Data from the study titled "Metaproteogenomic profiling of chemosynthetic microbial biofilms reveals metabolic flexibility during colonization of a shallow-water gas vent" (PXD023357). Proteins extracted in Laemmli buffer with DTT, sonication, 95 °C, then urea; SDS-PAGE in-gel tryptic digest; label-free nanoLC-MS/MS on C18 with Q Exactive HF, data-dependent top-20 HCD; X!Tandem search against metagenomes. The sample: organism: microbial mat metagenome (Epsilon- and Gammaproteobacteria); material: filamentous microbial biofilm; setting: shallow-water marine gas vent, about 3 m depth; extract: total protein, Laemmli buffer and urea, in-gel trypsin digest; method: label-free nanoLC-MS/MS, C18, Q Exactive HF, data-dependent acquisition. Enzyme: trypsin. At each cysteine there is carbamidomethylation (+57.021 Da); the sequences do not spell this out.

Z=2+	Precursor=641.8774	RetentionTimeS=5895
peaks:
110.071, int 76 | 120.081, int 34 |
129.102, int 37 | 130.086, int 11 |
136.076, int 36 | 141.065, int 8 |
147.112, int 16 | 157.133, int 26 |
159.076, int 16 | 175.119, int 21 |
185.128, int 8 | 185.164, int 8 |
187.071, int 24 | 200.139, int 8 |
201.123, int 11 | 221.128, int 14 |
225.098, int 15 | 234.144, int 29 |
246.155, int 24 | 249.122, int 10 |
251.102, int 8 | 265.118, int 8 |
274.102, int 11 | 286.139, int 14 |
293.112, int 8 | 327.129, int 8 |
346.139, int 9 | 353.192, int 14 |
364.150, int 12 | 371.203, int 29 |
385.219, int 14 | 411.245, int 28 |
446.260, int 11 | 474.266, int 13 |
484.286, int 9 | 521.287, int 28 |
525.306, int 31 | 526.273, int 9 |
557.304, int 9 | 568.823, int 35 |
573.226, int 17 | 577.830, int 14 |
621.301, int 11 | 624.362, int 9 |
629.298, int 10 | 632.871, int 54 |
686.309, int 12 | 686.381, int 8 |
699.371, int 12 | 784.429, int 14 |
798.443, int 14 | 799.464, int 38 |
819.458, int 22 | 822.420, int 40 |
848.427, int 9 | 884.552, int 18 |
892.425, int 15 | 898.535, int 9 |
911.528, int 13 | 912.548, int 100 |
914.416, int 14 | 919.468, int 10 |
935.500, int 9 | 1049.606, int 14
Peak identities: {"110.071": "imm. H", "129.102": "y1-H2O", "130.086": "y1-NH3", "147.112": "y1", "234.144": "y2", "353.192": "y3-H2O", "371.203": "y3", "385.219": "b3", "484.286": "b4", "525.306": "b9++", "568.823": "b10++", "632.871": "parent-H2O++", "686.381": "b6", "799.464": "b7", "884.552": "a8", "898.535": "y8", "912.548": "b8", "1049.606": "b9"}
Top candidate: RLDVTTLLHSK [99%]
Modified residues: none; Chemical formula: C56H99N17O17; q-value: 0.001; Order not shown by the fragments: R1-D3
Looks chimeric with: RDGEDIIDFSM[Oxidation]GNPDAR, 3+, precursor 641.96. Ions: y1 175.119, y2 246.155, b5 573.226, y6 629.298, b6 686.309, b8 914.416